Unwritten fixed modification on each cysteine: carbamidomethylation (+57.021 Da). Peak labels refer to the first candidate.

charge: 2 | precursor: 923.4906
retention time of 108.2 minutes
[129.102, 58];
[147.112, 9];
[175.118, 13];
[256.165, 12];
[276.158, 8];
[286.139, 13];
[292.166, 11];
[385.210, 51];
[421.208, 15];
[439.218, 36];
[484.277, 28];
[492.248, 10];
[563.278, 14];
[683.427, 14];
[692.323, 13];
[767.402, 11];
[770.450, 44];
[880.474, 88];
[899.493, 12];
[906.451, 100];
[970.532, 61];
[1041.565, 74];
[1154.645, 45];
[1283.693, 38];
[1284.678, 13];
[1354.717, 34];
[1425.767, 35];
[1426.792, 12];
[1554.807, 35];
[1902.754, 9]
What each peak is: 1041.57 is y10, 970.53 is y9, 385.21 is int(AAEL), 1154.65 is y11, 770.45 is y7, 1283.69 is y12, 1425.77 is y14, 1554.81 is y15, 421.21 is b3, 563.28 is b5, 692.32 is b6, 175.12 is y1, 899.49 is y8, 256.17 is int(LAA), 292.17 is b2, 492.25 is b4
Possible sequences:
- YKEAAELAAESPQGLLR (tentative, 50%)
- YKEAAELAAESPQGILR (tentative, 50%)
I/L variants: identical fragment masses.

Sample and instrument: The protease used was trypsin. Instrument of acquisition: Q Exactive.